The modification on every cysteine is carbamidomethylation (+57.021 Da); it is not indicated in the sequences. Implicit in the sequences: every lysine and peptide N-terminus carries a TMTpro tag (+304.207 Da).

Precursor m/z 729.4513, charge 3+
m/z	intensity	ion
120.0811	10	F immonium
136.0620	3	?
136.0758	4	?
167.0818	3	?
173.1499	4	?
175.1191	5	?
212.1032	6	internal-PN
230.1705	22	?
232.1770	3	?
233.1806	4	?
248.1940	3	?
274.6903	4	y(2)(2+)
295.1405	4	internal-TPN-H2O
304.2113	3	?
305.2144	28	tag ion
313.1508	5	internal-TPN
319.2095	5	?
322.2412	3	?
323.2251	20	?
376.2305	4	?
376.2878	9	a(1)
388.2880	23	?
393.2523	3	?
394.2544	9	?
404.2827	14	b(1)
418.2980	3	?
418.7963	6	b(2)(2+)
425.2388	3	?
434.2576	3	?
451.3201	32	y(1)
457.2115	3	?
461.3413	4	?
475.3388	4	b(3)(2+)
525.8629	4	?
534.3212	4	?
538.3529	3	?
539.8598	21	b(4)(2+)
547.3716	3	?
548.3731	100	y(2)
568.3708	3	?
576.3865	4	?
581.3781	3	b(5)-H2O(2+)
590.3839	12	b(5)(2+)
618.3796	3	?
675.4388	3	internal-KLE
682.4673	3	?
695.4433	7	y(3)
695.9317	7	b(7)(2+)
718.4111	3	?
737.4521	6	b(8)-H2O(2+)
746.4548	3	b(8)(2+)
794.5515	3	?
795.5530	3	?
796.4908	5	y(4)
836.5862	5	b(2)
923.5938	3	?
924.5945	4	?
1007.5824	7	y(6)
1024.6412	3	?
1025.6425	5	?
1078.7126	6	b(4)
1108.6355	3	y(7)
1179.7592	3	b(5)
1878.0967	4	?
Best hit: VKLETPNTFPK (99%)
Molecular formula: C83[13C]21H171N17[15N]6O26
Calculated monoisotopic mass: 2185.3292 Da
Error: +1.3 ppm
Share of listed intensity explained: 62%
Backbone bonds with an ion: 9 of 10
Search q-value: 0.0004
Protein's organism: Mus musculus
Neutral mass: 2185.332 Da

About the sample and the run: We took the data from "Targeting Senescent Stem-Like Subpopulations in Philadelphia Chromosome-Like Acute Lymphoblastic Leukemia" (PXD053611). Biological source: Mus musculus. Sample conditions: run type: fraction series; material: leukemia cells from xenograft; health: CRLF2-rearranged Ph-like B-cell acute lymphoblastic leukemia; treatment: ruxolitinib in vivo; extract: TiO2 phosphopeptide enrichment; mixed channels: ruxolitinib 0, 3, 7, 28, 56 days in two xenograft models; fraction: 16. The protein sample was treated with trypsin for digestion. Precursors were fragmented using HCD; instrument: Q Exactive HF.